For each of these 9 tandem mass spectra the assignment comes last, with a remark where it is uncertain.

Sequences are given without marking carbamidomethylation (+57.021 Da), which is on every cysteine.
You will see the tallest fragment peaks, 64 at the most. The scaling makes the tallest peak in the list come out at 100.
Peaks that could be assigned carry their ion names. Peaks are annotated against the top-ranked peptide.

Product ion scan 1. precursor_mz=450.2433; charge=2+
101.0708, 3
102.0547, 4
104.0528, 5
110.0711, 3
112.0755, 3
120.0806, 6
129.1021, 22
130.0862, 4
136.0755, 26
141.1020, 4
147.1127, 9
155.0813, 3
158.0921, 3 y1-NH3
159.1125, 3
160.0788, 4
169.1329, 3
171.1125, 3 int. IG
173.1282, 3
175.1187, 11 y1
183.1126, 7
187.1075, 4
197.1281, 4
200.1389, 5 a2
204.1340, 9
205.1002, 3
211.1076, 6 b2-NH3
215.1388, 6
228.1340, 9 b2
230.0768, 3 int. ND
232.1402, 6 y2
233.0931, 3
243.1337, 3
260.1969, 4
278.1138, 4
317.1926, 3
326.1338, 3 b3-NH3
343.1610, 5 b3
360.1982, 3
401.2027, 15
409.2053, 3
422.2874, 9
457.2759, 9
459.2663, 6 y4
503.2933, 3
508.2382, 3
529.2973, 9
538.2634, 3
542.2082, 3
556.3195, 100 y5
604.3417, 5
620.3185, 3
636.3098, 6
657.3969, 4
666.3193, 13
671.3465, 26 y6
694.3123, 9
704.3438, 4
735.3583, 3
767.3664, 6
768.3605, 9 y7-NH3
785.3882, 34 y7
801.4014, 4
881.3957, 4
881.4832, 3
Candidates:
- INDPNIGR selected as M+1: near certain
Mods: none
Formula: C37H63N13O13
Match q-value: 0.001
Precursor neutral mass: 898.472 Da (M+1 peak)

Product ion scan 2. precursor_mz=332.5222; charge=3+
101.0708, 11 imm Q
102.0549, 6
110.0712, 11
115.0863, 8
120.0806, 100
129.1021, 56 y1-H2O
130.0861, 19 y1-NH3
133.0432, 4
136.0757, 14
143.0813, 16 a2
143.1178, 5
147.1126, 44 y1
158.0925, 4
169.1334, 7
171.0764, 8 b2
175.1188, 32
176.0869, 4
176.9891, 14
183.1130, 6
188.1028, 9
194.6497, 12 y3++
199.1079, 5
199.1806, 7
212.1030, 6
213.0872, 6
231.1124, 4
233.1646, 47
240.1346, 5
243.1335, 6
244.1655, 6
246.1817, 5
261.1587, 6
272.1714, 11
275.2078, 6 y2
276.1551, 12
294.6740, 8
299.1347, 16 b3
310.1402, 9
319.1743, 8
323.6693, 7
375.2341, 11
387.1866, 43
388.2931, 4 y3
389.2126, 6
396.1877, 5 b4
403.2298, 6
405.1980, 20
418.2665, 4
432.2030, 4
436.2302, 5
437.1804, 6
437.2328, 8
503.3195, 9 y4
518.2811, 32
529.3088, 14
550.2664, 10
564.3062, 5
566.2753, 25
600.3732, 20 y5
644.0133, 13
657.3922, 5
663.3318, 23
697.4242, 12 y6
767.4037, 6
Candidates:
- [Delta:H(2)C(2)]-SGQPPDLKK: likely
Precursor neutral mass: 994.545 Da

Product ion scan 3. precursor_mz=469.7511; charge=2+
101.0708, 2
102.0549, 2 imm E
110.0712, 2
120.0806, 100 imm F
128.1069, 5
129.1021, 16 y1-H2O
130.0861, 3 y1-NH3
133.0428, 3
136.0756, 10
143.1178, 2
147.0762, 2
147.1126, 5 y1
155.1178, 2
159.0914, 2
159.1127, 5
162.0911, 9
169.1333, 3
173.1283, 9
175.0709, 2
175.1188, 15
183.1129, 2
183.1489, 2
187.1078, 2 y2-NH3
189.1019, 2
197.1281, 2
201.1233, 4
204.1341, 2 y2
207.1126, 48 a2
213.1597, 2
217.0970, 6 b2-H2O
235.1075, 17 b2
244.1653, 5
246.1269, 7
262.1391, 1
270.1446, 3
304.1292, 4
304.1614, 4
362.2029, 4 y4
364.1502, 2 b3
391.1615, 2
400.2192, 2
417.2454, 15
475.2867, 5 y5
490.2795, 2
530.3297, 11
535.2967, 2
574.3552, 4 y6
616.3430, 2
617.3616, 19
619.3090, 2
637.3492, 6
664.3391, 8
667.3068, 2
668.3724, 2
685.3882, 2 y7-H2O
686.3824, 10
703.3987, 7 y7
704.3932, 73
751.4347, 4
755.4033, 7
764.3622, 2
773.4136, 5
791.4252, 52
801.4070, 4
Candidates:
- SFEVLGTGK selected as M+1: likely
Precursor neutral mass: 937.488 Da (M+1 peak)

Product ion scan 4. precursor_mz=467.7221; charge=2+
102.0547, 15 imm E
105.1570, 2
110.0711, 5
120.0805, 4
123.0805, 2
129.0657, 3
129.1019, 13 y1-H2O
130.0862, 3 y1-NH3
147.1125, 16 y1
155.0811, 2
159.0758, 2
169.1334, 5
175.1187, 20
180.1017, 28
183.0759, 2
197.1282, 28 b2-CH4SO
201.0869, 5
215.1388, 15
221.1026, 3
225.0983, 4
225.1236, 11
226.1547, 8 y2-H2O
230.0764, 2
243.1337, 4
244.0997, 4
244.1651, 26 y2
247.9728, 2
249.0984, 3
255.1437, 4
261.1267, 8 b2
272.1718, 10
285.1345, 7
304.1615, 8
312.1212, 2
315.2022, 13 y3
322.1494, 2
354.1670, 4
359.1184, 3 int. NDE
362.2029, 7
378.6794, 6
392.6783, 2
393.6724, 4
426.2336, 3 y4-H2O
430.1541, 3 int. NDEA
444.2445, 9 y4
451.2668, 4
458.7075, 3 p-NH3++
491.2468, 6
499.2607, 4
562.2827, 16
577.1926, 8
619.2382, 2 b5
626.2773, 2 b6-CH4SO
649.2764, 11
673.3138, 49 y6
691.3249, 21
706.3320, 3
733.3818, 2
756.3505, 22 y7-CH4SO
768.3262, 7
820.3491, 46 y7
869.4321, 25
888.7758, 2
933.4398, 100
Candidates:
- IM[Oxidation]NDEAPK selected as M+1: near certain
Mods: oxidation on M2
Formula: C38H64N10O15S
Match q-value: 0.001
Precursor neutral mass: 933.430 Da (M+1 peak)

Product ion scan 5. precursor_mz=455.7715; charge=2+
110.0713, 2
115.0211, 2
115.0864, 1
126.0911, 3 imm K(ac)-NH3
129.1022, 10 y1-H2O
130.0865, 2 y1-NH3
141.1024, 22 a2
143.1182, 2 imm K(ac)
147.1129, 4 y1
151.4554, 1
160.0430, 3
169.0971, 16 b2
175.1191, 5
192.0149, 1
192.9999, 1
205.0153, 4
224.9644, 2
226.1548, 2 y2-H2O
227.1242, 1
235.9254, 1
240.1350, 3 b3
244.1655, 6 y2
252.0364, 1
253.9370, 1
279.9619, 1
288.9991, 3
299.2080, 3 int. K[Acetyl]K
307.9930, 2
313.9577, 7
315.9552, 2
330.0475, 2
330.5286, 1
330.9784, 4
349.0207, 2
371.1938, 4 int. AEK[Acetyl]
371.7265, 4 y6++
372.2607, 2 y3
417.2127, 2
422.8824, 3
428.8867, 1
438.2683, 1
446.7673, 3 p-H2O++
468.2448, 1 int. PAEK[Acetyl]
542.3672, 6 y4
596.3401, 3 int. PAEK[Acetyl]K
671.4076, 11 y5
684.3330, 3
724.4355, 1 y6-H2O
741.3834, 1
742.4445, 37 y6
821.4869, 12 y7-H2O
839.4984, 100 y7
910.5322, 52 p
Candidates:
- APAEK[Acetyl]KPK: very likely
Mods: acetylation on K5
Formula: C41H71N11O12
Error: +0.1 ppm
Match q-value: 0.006
Precursor neutral mass: 909.528 Da

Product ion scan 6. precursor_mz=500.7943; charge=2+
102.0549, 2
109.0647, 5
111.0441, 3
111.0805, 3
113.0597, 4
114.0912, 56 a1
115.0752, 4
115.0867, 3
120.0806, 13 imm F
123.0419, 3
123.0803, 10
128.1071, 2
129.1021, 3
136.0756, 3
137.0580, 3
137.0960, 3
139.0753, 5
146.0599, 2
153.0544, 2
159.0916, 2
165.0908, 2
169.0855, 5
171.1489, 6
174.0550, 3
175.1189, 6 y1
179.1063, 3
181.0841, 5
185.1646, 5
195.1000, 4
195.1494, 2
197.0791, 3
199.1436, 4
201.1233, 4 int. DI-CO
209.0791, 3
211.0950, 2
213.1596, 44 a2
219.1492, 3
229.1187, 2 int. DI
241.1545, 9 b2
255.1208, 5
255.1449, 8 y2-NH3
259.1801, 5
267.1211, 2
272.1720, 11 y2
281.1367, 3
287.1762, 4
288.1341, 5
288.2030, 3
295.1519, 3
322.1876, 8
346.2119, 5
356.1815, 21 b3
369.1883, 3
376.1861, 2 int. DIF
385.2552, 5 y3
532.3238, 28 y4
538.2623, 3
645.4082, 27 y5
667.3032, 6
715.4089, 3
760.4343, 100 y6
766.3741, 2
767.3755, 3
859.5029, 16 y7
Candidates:
- [Acetyl]-VVDIFIPR: very likely
Mods: acetylation on the N-terminus
Formula: C48H77N11O12
Error: -1.3 ppm
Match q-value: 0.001
Precursor neutral mass: 999.574 Da

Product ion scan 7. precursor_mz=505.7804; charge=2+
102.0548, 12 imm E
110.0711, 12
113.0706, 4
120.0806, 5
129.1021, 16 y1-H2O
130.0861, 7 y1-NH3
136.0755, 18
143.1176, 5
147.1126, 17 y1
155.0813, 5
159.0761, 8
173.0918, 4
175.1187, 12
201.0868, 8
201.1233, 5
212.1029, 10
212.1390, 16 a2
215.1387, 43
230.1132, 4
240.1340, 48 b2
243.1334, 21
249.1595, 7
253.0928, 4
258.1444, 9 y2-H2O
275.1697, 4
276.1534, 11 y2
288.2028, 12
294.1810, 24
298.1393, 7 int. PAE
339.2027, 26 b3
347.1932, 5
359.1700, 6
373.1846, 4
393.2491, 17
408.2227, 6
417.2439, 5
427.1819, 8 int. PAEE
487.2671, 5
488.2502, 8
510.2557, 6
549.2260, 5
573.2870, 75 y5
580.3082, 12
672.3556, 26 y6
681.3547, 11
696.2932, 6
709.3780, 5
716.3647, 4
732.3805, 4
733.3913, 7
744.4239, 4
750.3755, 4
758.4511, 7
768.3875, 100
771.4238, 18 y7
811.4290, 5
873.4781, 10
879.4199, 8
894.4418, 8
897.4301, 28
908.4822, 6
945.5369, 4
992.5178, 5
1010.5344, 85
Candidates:
- [Delta:H(2)C(2)]-VNVVPAEEK: likely
Precursor neutral mass: 1009.546 Da

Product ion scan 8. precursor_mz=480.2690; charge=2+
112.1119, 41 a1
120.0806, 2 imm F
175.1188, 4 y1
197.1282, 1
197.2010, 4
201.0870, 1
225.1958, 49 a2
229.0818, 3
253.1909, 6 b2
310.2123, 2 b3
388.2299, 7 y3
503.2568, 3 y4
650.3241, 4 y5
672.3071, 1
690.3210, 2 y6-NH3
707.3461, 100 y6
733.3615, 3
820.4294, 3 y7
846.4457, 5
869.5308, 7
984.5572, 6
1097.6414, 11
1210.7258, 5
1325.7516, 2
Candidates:
- [Delta:H(2)C(2)]-IIGFDNVR: likely
Precursor neutral mass: 958.523 Da

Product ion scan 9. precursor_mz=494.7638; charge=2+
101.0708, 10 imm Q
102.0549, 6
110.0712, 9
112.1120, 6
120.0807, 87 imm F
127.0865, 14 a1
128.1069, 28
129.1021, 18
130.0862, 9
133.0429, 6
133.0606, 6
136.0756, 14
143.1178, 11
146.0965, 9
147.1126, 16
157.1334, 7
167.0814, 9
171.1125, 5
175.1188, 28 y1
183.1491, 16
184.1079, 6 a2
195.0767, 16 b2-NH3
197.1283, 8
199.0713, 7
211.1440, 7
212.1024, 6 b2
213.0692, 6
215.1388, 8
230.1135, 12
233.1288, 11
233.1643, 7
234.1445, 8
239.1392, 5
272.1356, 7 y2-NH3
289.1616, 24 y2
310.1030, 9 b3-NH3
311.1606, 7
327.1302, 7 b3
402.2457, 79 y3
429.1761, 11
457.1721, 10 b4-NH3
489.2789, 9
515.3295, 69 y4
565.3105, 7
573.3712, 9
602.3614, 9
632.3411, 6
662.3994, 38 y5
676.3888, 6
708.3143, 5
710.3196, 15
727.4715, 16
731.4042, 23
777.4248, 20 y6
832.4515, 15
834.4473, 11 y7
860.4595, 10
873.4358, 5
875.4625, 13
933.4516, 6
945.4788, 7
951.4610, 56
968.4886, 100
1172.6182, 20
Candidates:
- [Delta:H(2)C(2)]-QGDFLLNR: likely
Precursor neutral mass: 987.513 Da

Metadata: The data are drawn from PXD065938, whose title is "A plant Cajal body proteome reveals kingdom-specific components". This sample is of Nicotiana benthamiana origin. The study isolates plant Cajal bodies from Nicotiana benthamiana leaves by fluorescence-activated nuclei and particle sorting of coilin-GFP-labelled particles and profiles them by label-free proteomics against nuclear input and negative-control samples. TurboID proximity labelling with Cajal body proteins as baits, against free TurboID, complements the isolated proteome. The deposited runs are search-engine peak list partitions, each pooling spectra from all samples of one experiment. Proteolysis: trypsin. The peak lists were processed by MaxQuant, which moves fragments of known charge to their 1+ m/z.